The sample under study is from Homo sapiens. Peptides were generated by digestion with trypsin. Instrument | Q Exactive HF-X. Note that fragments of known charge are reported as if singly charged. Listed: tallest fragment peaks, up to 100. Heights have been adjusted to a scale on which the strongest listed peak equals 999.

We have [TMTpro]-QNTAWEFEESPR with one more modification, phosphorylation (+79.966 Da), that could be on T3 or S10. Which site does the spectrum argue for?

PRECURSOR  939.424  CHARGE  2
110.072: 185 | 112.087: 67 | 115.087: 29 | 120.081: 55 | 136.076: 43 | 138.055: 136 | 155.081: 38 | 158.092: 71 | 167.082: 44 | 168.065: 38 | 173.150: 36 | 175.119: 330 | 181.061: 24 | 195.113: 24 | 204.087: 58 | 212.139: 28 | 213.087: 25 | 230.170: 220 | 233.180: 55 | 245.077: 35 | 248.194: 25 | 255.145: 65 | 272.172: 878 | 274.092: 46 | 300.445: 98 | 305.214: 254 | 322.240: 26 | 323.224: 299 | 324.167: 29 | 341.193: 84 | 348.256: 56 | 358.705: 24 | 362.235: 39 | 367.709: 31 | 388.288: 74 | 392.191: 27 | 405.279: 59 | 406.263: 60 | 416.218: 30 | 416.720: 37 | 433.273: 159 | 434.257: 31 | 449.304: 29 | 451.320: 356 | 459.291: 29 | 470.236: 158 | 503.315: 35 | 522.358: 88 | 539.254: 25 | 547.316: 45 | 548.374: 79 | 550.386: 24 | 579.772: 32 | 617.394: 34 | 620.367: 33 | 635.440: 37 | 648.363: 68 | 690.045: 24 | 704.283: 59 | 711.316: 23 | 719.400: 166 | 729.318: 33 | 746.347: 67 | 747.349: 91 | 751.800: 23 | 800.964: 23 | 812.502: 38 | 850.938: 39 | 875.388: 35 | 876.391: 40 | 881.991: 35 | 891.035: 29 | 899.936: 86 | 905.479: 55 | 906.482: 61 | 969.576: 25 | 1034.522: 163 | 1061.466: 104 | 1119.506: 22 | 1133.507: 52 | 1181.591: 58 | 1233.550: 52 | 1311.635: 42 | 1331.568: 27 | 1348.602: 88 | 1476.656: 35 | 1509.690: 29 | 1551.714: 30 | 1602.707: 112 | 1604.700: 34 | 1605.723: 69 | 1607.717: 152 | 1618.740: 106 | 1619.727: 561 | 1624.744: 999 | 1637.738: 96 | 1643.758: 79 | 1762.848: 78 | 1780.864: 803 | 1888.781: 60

It sits on S10: [TMTpro]-QNTAWEFEES[Phospho]PR. The signal assigned to b(3) at 648.363, b(4) at 719.400 and b(6) at 1034.522 is compatible with S10 and not with T3.

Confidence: 99%
Annotated peaks: 112.09 is Imm-R-NH3 | 120.08 is Imm-F | 158.09 is y(1)-NH3 | 175.12 is y(1) | 255.15 is y(2)-NH3 | 272.17 is y(2) | 305.21 is intact tag | 341.19 is y(3)-H3PO4 | 405.28 is a(1) | 433.27 is b(1) | 470.24 is y(4)-H3PO4 | 547.32 is b(2) | 620.37 is a(3) | 648.36 is b(3) | 719.40 is b(4) | 746.35 is y(6)-H3PO4 | 875.39 is y(7)-H3PO4 | 876.39 is y(7)-H3PO4 13C | 905.48 is b(5) | 906.48 is b(5) 13C | 1034.52 is b(6) | 1061.47 is y(8)-H3PO4 | 1181.59 is b(7) | 1233.55 is y(10)-H3PO4